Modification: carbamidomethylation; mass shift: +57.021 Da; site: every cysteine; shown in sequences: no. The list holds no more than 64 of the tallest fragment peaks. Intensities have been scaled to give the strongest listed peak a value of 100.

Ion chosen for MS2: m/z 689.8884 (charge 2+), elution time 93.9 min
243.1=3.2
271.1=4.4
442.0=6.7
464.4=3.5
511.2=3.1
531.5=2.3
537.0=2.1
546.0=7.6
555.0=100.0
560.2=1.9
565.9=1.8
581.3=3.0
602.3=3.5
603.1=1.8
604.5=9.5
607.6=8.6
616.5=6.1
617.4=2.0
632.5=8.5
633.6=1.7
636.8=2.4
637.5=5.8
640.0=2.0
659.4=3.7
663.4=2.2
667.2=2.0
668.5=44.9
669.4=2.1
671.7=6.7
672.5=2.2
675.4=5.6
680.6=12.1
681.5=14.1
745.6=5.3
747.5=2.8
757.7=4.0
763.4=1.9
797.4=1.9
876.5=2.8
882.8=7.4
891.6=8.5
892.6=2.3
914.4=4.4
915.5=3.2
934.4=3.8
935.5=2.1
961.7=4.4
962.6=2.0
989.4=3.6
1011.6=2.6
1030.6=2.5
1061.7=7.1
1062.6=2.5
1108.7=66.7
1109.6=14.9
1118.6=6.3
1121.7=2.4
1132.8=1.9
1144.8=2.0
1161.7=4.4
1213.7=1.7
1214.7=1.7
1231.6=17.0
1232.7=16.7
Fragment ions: 271.1 b3; 442.0 y8^2; 531.5 y5; 555.0 y10^2; 604.5 y11^2; 616.5 b6-18; 617.4 b6-18+i; 632.5 y6; 633.6 y6+i; 745.6 y7; 747.5 b7; 882.8 y8; 935.5 b9; 1011.6 y9; 1030.6 b10-18; 1108.7 y10; 1109.6 y10+i; 1161.7 b11
ID: (carb)-GAVPEHLTSLIAK (prob. 0.80) / something else (prob. 0.20)
Neutral mass: 1377.762 Da

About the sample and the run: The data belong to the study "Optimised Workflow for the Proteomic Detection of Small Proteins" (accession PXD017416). The sample analysed here came from Bacillus subtilis subsp. subtilis str. 168. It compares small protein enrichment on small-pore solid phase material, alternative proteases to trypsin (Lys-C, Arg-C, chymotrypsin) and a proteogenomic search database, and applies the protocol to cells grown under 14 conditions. Recorded for this sample: strain: 168 trp+; material: cells; extract: Lys-C digest; method: LTQ Orbitrap Elite, CID. Protease for the digest: trypsin. Ion dissociation was performed by CID. Fragments were measured at unit resolution, so match them within 0.5 m/z.